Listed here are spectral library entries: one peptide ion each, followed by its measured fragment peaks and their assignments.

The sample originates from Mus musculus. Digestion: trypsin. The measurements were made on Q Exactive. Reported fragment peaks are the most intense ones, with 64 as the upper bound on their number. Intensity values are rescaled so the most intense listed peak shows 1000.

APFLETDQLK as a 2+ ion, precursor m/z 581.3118
84.045:193 "imm. E-H2O"
84.082:381 "imm. K-NH3"
86.097:1000 "imm. L/I"
87.045:273
87.056:46
89.061:127
91.931:53
101.072:195 "imm. Q"
102.056:43 "imm. E"
110.072:167
113.060:49
120.081:722 "imm. F"
129.103:586 "y(1)-H2O+"
130.087:143 "y(1)-NH3+"
133.086:52
136.076:395
141.103:725 "a(2)+"
143.118:144
145.098:207
147.113:323 "y(1)+"
157.098:142
157.133:49
169.097:682 "b(2)+"
171.113:53
173.092:58
173.129:567
175.119:160
177.103:141
193.097:58
201.124:177
205.098:42
215.141:94 "LE-CO internal"
217.134:521 "PF-CO internal"
232.141:48
233.165:216 "FL-CO internal"
237.124:48
243.134:50 "LE internal"
245.129:364 "PF internal"
258.146:158
260.197:53 "y(2)+"
261.160:47 "FL internal"
316.167:213 "b(3)+"
340.696:45
358.214:105 "PFL internal"
370.248:50 "y(3)-H2O+"
371.228:60 "y(3)-NH3+"
388.256:120 "y(3)+"
460.290:41
487.259:41 "PFLE internal"
517.259:60
545.791:265 "y(9)++"
558.774:49
561.338:99
567.782:120
604.333:244 "y(5)+"
733.372:374 "y(6)+"
755.410:118
791.374:114
846.458:451 "y(7)+"
870.443:62
961.479:125
993.523:334 "y(8)+"
1033.493:46
1134.537:45
Confidence in the match: confident

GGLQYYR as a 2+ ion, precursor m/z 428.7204
60.045:14
70.066:48
72.082:37
74.061:18
84.045:45 "imm. Q-NH3"
84.082:18
86.097:1000 "imm. L/I"
87.056:51 "a(2)+"
101.072:100 "imm. Q"
110.072:14
115.051:42 "b(2)+"
115.087:12
120.081:18
129.103:19
131.118:39
133.043:14
136.076:129 "imm. Y"
143.118:80 "GL-CO internal"
158.093:22 "y(1)-NH3+"
171.113:25 "GL internal"
173.129:160
175.119:172 "y(1)+"
200.140:16 "a(3)+"
201.124:29
206.093:15
228.135:54 "b(3)+"
242.150:36 "LQ internal"
244.166:31
245.161:25
246.125:11
247.107:23
264.133:18 "QY-CO internal"
283.142:18
292.130:10 "QY internal"
299.139:20
301.151:17
306.151:56
321.157:44 "y(2)-NH3+"
338.183:89 "y(2)+"
484.221:13 "y(3)-NH3+"
501.246:213 "y(3)+"
611.293:23 "y(4)-H2O+"
612.280:103 "y(4)-NH3+"
629.305:185 "y(4)+"
657.394:20
742.388:13 "y(5)+"
Confidence in the match: confident

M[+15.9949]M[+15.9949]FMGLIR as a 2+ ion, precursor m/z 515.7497
72.082:141
74.061:133
84.045:66
84.082:94
86.097:1000 "imm. L/I"
87.056:25
101.071:34
102.056:48
104.053:46 "imm. M"
110.072:60
112.088:24 "imm. R-NH3"
120.081:481 "imm. F"
129.103:138
130.065:35
130.087:43
136.076:68
139.087:49
147.113:51
150.055:34
158.092:47 "y(1)-NH3+"
159.092:31
167.081:39
173.129:63
175.119:222 "y(1)+"
185.165:37
197.129:53
201.123:66
202.082:70
203.085:199
213.161:23
214.053:35
215.139:112
218.151:28
231.080:34 "b(2)-CH4SO+"
233.165:103
243.134:24
249.124:25
271.177:29 "y(2)-NH3+"
273.120:25
277.118:26
288.203:54 "y(2)+"
295.079:41 "b(2)+"
345.183:24
378.148:29 "b(3)-CH4SO+"
416.298:38
429.219:33
451.749:53
458.310:139 "y(4)+"
483.747:24 "precursor-CH4SO++"
531.327:27
541.344:37
589.351:112 "y(5)+"
595.312:30
596.294:24
605.341:25
643.387:29
688.414:64
715.446:29
736.418:127 "y(6)+"
752.413:31
772.431:59
819.456:41 "y(7)-CH4SO+"
829.443:45
917.501:37
Confidence in the match: confident